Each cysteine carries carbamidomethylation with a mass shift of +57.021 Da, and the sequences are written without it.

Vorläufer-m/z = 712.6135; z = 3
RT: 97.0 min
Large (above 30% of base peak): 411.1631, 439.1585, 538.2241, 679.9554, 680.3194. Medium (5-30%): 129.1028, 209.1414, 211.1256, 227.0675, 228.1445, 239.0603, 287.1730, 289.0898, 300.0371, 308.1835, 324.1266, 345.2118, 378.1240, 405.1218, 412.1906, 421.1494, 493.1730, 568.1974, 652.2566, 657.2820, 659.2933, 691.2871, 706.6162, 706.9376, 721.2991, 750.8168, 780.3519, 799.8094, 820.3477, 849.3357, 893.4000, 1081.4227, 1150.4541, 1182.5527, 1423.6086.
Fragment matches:
y6 652.2566
y14++ 799.8094
y15++ +V 849.3357
b4 439.1585
b5 +V 538.2241
b7 +LE 780.3519
b10 +DGE 1081.4227
b12++ +HV 659.2933
y1-H2O 129.1028
y3-CH4SO 287.1730
y8-H3PO4 820.3477
y14-H3PO4++ 750.8168
b4-H2O 421.1494
a4 411.1631
precursor-H3PO4+++ 679.9554
precursor-H2O+++ 706.6162
precursor-NH3+++ 706.9376
Putative IDs:
1. DDAHVLEDGEHVS(ph)GEDM(ox)GK (high)
PTMs: phosphorylation on S13 and oxidation on M17; Chemical formula: C82H127N24O39PS; Monoisotopic mass: 2134.8151 Da; Precursor error: +1.7 ppm; Matched intensity: 53%; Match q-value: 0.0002; Order not shown by the fragments: D1-H4, L6-E7, D8-E10, H11-V12, G14-K19

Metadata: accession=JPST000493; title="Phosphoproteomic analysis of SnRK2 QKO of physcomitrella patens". The sample: organism: Physcomitrella patens. The proteins underwent trypsin digestion. Spectra were acquired on TripleTOF 5600.